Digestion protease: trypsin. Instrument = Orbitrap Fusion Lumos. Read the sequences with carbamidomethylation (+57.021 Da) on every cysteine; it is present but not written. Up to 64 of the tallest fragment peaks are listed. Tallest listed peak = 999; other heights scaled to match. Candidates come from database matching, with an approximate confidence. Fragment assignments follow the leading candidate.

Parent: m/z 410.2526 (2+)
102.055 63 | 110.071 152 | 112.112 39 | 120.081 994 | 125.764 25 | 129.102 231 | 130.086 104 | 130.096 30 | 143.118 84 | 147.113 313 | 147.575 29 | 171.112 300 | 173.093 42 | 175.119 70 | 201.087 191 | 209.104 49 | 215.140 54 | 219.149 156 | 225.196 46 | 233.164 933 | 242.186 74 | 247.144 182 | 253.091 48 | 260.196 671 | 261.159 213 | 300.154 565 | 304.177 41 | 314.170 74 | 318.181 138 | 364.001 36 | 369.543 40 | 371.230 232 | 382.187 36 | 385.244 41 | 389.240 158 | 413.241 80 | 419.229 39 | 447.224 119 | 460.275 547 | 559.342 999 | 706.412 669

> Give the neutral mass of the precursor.
Subtract 1.00728 from the m/z and multiply the result by 2: 818.491 Da.

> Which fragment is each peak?
- Imm-E, 102.055
- Imm-F, 120.081
- y1-H2O+, 129.102
- y1-NH3+, 130.086
- internal VA-CO, 143.118
- y1+, 147.113
- internal VA, 171.112
- internal AE-CO, 173.093
- internal AE, 201.087
- internal FV-CO, 219.149
- a2+, 233.164
- y2-H2O+, 242.186
- internal FV, 247.144
- y2+, 260.196
- b2+, 261.159
- internal VAE, 300.154
- internal AEL, 314.170
- internal FVA, 318.181
- y3-H2O+, 371.230
- y3+, 389.240
- internal VAEL, 413.241
- internal FVAE, 447.224
- y4+, 460.275
- y5+, 559.342
- y6+, 706.412

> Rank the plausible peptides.
IFVAELK
Probability correct: 0.99

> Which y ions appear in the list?
y1, y2, y3, y4, y5 and y6.

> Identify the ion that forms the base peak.
That peak, m/z 559.342, is y5+: the last 5 residues (VAELK), charge 1+.

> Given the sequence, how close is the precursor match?
+0.6 ppm, based on a calculated m/z of 410.2524.